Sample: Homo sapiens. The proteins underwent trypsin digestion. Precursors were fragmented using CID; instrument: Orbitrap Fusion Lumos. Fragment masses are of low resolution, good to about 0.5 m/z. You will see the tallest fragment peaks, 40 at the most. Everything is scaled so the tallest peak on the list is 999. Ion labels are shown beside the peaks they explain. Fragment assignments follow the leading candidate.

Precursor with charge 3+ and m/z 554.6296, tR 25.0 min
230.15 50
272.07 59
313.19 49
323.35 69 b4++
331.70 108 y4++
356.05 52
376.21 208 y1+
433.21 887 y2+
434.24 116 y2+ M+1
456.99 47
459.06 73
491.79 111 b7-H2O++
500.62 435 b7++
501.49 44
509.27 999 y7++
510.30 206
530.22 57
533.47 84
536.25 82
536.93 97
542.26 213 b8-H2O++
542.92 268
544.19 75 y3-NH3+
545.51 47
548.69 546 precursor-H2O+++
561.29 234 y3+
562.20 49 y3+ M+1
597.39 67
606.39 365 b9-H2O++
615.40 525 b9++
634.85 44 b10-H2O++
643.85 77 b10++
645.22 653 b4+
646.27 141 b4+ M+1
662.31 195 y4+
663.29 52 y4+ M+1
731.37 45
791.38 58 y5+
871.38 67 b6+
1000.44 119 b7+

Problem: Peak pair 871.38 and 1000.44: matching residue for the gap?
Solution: With a residue mass of 129.04, glutamate (E) matches the gap of 129.06.

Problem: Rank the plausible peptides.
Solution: DGDK[TMT6plex]PEETQGK[TMT6plex] - confident

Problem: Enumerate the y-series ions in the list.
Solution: y1, y2, y3, y4, y5 and y7.

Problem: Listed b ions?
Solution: b4, b6, b7, b9 and b10.